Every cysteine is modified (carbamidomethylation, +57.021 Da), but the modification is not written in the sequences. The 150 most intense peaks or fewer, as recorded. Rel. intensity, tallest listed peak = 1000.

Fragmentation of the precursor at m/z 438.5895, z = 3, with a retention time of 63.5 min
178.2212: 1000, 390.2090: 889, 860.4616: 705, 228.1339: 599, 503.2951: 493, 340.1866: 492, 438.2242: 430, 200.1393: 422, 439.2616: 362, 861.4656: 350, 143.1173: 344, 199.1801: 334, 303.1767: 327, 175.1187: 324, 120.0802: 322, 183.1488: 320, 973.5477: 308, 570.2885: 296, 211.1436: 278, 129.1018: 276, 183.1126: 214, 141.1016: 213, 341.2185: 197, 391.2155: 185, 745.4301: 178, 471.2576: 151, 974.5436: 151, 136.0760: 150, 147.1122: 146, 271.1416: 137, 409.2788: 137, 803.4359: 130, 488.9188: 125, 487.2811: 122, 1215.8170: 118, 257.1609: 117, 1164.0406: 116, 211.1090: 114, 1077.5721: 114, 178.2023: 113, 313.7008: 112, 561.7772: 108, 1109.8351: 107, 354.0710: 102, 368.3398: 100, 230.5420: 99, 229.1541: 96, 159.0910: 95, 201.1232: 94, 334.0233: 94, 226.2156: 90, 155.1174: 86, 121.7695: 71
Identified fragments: y1 +R = 175.1187, y2 +Q = 303.1767, y3 +S = 390.2090, y4 +I = 503.2951, y5 +K(+114.04) = 745.4301, y6 +D = 860.4616, y7 +I = 973.5477, y7 2+ = 487.2811, b2 +IN = 228.1339, b3 +L = 341.2185, b2-NH3 = 211.1090, a2 = 200.1393, int IS-H2O = 183.1126, int IS = 201.1232, int IDK(+114.04) = 471.2576, y3 M+1 = 391.2155, y6 M+1 = 861.4656, y7 M+1 = 974.5436
Proposed sequence: INLIDK(+114.04)ISQR
Estimated confidence: 99%
Modifications: a diglycine remnant of ubiquitin on K6
Explained intensity: 45%
Measured neutral mass: 1312.747 Da
Stretches of unproven order: I1-N2

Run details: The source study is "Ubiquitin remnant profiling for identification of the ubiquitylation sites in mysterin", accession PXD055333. The biological material was derived from Homo sapiens. Recorded for this sample: strain: HEK293T; material: cells; genotype: mysterin wild type overexpression; extract: K-ε-GG ubiquitin remnant peptide enrichment. The proteins were cleaved with trypsin. For these measurements the instrument was Orbitrap Fusion Lumos and fragmentation was done by HCD.